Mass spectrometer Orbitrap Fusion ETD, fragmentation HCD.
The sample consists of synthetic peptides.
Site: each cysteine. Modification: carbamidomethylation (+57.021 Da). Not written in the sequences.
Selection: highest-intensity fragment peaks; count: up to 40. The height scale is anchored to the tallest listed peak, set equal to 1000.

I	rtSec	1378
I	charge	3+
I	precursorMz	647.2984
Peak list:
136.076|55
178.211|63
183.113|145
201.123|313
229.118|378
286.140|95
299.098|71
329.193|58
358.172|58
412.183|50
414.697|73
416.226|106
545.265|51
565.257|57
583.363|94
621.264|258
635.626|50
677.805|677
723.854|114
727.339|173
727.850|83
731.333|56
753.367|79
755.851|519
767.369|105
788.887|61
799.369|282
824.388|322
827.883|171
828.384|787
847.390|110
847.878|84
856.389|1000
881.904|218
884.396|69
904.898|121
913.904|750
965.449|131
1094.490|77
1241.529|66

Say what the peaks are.
y17^2+ = 856.389, y8 = 828.384, y18^2+ = 913.904, y12^2+ = 677.805, y14^2+ = 755.851, b2 = 229.118, y17-CH4SO^2+ = 824.388, a2 = 201.123, y15^2+ = 799.369, y11^2+ = 621.264, y18-CH4SO^2+ = 881.904, y13^2+ = 727.339, y16^2+ = 827.883, y9 = 965.449, y18-H2O^2+ = 904.898, y14-CH4SO^2+ = 723.854, y17-H2O^2+ = 847.390, y4 = 416.226, y15-CH4SO^2+ = 767.369, b3 = 286.140, y17-NH3^2+ = 847.878, y13^2+ M+1 = 727.850, y10 = 1094.490, y8^2+ = 414.697, y11 = 1241.529, y3 = 329.193, y7 = 731.333, y5 = 545.265, b5-H2O = 412.183

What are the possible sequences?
{"LDGGSGVIM[Oxidation]EHPGEESPGR": "99%"}

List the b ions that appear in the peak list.
b2 and b3.

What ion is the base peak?
The annotation at m/z 856.389 is y17^2+, which stands for the last 17 residues (GGSGVIMEHPGEESPGR), charge 2+.